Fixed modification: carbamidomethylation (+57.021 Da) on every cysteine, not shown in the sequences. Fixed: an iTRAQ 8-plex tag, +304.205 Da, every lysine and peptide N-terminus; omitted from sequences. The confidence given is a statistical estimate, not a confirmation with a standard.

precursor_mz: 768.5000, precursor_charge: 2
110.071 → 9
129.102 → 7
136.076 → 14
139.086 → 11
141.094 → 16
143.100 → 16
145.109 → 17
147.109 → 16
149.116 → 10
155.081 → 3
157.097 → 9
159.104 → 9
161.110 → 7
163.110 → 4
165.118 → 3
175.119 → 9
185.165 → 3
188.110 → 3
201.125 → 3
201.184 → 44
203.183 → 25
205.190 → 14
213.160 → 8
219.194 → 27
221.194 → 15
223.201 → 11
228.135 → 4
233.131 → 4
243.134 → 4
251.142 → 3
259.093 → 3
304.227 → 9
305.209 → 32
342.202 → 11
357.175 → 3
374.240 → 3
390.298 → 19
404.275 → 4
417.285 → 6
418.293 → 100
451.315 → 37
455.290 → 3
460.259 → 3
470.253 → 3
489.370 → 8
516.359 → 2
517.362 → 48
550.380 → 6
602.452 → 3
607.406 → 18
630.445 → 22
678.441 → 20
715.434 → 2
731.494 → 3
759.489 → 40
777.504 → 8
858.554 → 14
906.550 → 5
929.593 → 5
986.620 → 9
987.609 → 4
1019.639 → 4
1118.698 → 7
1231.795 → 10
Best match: IVLEVAGVK
Confidence: very strong, 99%
Modifications: only the fixed ones | Formula: C57[13C]14H126N16[15N]2O18 | Monoisotopic mass: 1534.9908 Da | Matched intensity: 57% | Bond coverage: 8 of 8 | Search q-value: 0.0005 | Protein: Small ribosomal subunit protein uS5c (rps5, A0T0J5) | Protein positions: 129-137 | Species: Phaeodactylum tricornutum | Observed mass: 1534.985 Da | Order not fixed by the main ion series: none
Assigned peaks: 451.315 = y1, 550.380 = y2, 607.406 = y3, 678.441 = y4, 777.504 = y5, 906.550 = y6, 1019.639 = y7, 1118.698 = y8, 418.293 = b1, 517.362 = b2, 630.445 = b3, 759.489 = b4, 858.554 = b5, 929.593 = b6, 986.620 = b7, 390.298 = a1, 489.370 = a2, 602.452 = a3, 731.494 = a4, 129.102 = int GV-CO, 157.097 = int GV, 185.165 = int VL-CO, 213.160 = int VL, 228.135 = int VAG, 243.134 = int LE, 342.202 = int VLE, 357.175 = int EVAG, 305.209 = cleaved tag

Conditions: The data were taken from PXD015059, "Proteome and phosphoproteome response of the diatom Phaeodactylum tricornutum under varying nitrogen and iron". Sample organism: Phaeodactylum tricornutum. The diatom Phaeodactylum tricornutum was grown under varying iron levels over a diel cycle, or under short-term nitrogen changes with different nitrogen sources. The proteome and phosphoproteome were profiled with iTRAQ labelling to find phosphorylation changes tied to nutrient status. The sample: material: cells. The digesting enzyme was trypsin. Mass spectrometer used: LTQ Orbitrap Velos.